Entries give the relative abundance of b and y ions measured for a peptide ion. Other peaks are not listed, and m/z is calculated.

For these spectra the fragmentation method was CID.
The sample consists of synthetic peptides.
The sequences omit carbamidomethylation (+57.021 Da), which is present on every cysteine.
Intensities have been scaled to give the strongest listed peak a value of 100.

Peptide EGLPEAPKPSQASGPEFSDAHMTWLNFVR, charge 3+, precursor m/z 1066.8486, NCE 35
421.256 4 y3
526.251 2 b5
535.299 12 y4
597.288 7 b6
602.308 11 y9(2+)
603.312 2 b12(2+)
637.827 16 y10(2+)
646.828 2 b13(2+)
648.383 14 y5
695.340 4 y11(2+)
738.856 4 y12(2+)
812.390 12 y13(2+)
822.436 2 b8
834.462 28 y6
861.920 7 b17(2+)
905.436 4 b18(2+)
919.488 2 b9
925.438 18 y15(2+)
935.510 53 y7
953.949 18 y16(2+)
962.950 5 b19(2+)
997.465 18 y17(2+)
998.468 9 b20(2+)
1006.520 2 b10
1032.983 11 y18(2+)
1097.013 2 y19(2+)
1132.518 21 b22(2+)
1140.529 4 y20(2+)
1183.042 5 b23(2+)
1189.055 75 y21(2+)
1203.609 28 y9
1205.616 26 b12
1253.103 11 y22(2+)
1274.646 19 y10
1276.082 16 b24(2+)
1292.648 18 b13
1301.629 100 y23(2+)
1332.624 14 b25(2+)
1337.148 21 y24(2+)
1349.670 5 b14
1389.673 12 y11
1401.669 5 y25(2+)
1450.195 32 y26(2+)
1463.179 5 b27(2+)
1476.705 12 y12
1512.714 7 b28(2+)
1575.765 5 b16
1623.774 4 y13
1906.891 4 y16
1924.892 5 b19
1995.929 4 b20

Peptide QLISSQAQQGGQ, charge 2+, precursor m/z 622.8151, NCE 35
204.098 5 y2
242.150 12 b2
261.119 19 y3
355.234 61 b3
389.178 58 y4
442.266 27 b4
517.237 46 y5
529.298 14 b5
588.274 58 y6
657.357 47 b6
716.332 21 y7
728.394 51 b7
803.364 41 y8
856.452 91 b8
890.396 100 y9
984.511 59 b9
1003.480 2 y10
1041.532 12 b10
1098.554 39 b11

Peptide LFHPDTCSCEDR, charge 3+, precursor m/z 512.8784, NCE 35
175.119 5 y1
261.160 3 b2
290.146 28 y2
333.629 33 y5(2+)
356.177 13 b6(2+)
398.219 23 b3
413.645 26 y6(2+)
419.188 49 y3
436.192 72 b7(2+)
464.168 13 y7(2+)
479.708 46 b8(2+)
495.271 18 b4
559.723 13 b9(2+)
570.208 28 y9(2+)
579.219 67 y4
610.298 10 b5
624.245 13 b10(2+)
638.738 15 y10(2+)
666.251 100 y5
681.758 10 b11(2+)
711.346 21 b6
712.272 23 y11(2+)
826.282 3 y6
871.377 18 b7
958.409 8 b8

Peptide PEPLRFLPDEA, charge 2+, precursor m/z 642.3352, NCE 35
219.098 1 y2
227.103 14 b2
324.155 2 b3
334.124 1 y3
427.250 2 b7(2+)
431.177 59 y4
475.777 4 b8(2+)
529.287 35 y9(2+)
533.290 17 b9(2+)
544.261 4 y5
593.341 5 b5
593.809 2 y10(2+)
597.811 36 b10(2+)
691.330 2 y6
740.409 5 b6
847.431 4 y7
853.493 100 b7
960.515 1 y8
1057.568 79 y9
1065.573 6 b9
1186.610 1 y10

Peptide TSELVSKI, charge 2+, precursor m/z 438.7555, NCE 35
132.102 18 y1
189.087 32 b2
260.197 16 y2
318.130 19 b3
344.716 4 y6(2+)
347.229 52 y3
373.208 68 b7(2+)
388.232 2 y7(2+)
431.214 33 b4
446.297 40 y4
530.282 53 b5
559.381 45 y5
617.314 22 b6
688.424 77 y6
745.409 100 b7
775.456 5 y7

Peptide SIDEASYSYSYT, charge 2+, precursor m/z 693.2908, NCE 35
283.129 9 y2
316.150 23 b3
370.161 9 y3
445.193 17 b4
516.230 43 b5
533.224 29 y4
603.262 31 b6
620.256 100 y5
766.325 37 b7
783.320 40 y6
853.357 40 b8
870.352 37 y7
941.389 14 y8
1016.421 11 b9
1103.453 14 b10
1266.516 14 b11

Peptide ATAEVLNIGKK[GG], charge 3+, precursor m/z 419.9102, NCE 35
173.092 11 b2
261.156 3 y1
280.182 4 y4(2+)
337.203 7 y5(2+)
373.172 3 b4
389.251 4 y2
393.745 14 y6(2+)
443.279 12 y7(2+)
446.272 27 y3
472.240 5 b5
499.287 4 b10(2+)
507.801 15 y8(2+)
543.319 100 y9(2+)
559.356 8 y4
585.324 4 b6
593.843 6 y10(2+)
673.399 7 y5
699.367 6 b7
786.483 2 y6

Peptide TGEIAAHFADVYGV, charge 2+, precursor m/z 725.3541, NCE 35
288.119 1 b3
338.171 29 y3
401.203 1 b4
437.239 4 y4
472.240 1 b5
507.238 4 b10(2+)
543.277 3 b6
552.266 4 y5
556.772 26 b11(2+)
581.798 3 y11(2+)
623.304 2 y6
638.304 50 b12(2+)
666.815 23 b13(2+)
680.336 3 b7
770.372 2 y7
827.405 2 b8
898.442 13 b9
907.431 3 y8
978.468 4 y9
1013.469 15 b10
1049.505 5 y10
1112.537 100 b11
1162.589 3 y11
1275.600 11 b12
1332.622 2 b13

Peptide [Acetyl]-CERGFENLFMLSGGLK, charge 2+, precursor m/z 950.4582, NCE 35
317.218 9 y3
332.091 1 b2
374.240 21 y4
426.736 2 y8(2+)
461.272 56 y5
483.278 2 y9(2+)
488.192 17 b3
524.729 50 b8(2+)
540.299 1 y10(2+)
545.214 9 b4
574.356 41 y6
598.264 26 b9(2+)
604.821 2 y11(2+)
663.784 19 b10(2+)
678.355 4 y12(2+)
692.282 12 b5
705.396 58 y7
706.866 16 y13(2+)
720.326 4 b11(2+)
763.842 9 b12(2+)
784.916 61 y14(2+)
792.353 7 b13(2+)
821.325 73 b6
849.438 22 y15(2+)
852.465 56 y8
877.405 4 b15(2+)
935.368 48 b7
965.549 19 y9
1048.452 88 b8
1079.592 47 y10
1195.520 100 b9
1208.634 11 y11
1326.561 96 b10
1355.703 10 y12
1412.724 44 y13
1439.645 72 b11
1526.677 31 b12
1583.698 19 b13
1640.720 34 b14
1697.868 2 y15
1753.804 32 b15

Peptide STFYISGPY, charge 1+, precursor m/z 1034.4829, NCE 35
336.155 8 y3
423.187 9 y4
499.219 24 b4
536.271 32 y5
612.303 64 b5
699.335 63 y6
756.356 81 b7
846.403 20 y7
853.409 100 b8
947.451 4 y8